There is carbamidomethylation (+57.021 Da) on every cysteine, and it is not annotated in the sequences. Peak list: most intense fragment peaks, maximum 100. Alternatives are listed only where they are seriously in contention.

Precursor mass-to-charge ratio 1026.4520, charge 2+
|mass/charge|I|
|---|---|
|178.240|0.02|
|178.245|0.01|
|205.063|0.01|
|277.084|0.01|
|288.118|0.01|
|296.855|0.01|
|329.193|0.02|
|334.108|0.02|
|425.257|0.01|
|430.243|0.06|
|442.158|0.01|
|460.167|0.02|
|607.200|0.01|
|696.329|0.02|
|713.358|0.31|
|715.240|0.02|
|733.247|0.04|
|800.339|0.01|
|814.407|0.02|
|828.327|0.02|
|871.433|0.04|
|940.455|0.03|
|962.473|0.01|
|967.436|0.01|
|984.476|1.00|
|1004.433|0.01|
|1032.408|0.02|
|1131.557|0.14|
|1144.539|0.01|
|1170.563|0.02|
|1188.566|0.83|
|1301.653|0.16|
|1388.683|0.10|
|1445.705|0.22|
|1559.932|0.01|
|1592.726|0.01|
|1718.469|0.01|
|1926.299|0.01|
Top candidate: GDTGEM[+15.9949]GSIGFP[+15.9949]GTPGETGPR, probability 90%
Calculated mass: 2050.8902 Da; Error: -0.4 ppm; Intensity explained: 89%; Bonds covered: 11 of 20; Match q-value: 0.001; From protein: Collagen alpha-1(IV) chain (LOC113501210, A0A7E5WBL6); Species: Trichoplusia ni; Measured neutral mass: 2050.889 Da; Residues whose order the peaks leave open: G1-E5, G10-F11, P15-E17, G19-R21
Marked peaks: 205.063 -> internal M[+15.9949]G, 277.084 -> internal EM[+15.9949], 288.118 -> internal TGE, 329.193 -> y3, 334.108 -> internal GEM[+15.9949], 430.243 -> y4, 442.158 -> b5-18, 460.167 -> b5, 607.200 -> b6, 696.329 -> y7-17, 713.358 -> y7, 733.247 -> b8-18, 800.339 -> b9-64, 814.407 -> y8, 871.433 -> y9, 984.476 -> y10, 1004.433 -> b11-64, 1170.563 -> y12-18, 1188.566 -> y12, 1301.653 -> y13, 1388.683 -> y14, 1445.705 -> y15, 1592.726 -> y16

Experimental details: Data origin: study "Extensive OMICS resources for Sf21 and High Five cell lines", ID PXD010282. The study covers Spodoptera frugiperda and Trichoplusia ni. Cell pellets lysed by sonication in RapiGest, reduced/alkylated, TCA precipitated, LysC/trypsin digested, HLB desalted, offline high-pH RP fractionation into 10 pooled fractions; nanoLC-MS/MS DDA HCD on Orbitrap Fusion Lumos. Digest: trypsin. Processing: isotope clusters collapsed and converted to charge 1; other peaks left as measured.